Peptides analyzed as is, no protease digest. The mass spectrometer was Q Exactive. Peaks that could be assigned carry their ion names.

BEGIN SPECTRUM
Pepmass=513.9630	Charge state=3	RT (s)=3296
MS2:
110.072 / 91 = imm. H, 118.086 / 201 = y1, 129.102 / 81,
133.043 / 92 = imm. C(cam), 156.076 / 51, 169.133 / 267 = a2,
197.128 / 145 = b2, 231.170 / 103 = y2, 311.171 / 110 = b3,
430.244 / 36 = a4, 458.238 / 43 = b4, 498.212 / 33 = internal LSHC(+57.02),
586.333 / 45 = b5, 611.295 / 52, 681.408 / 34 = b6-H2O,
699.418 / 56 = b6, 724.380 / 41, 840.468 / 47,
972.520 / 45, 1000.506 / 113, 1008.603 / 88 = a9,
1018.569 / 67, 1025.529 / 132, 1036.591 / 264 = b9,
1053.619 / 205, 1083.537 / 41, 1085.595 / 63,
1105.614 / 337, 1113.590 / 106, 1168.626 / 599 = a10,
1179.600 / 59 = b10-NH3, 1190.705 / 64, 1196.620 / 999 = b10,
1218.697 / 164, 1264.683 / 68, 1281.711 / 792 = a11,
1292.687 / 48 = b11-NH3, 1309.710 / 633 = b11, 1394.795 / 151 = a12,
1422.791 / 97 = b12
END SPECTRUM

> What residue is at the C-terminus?
Valine (V)

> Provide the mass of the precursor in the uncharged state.
Multiplying (m/z − 1.00728) by 3 gives a neutral mass of 1538.867 Da.

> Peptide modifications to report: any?
Yes (carbamidomethylation on C10).

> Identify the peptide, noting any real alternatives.
PVNFKLLSHC(+57.02)LLV 0.99

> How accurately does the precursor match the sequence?
The error is +1.9 ppm, given a calculated m/z of 513.9620.

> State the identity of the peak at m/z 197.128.
m/z 197.128 represents b2, namely the first 2 residues (PV), charge 1+.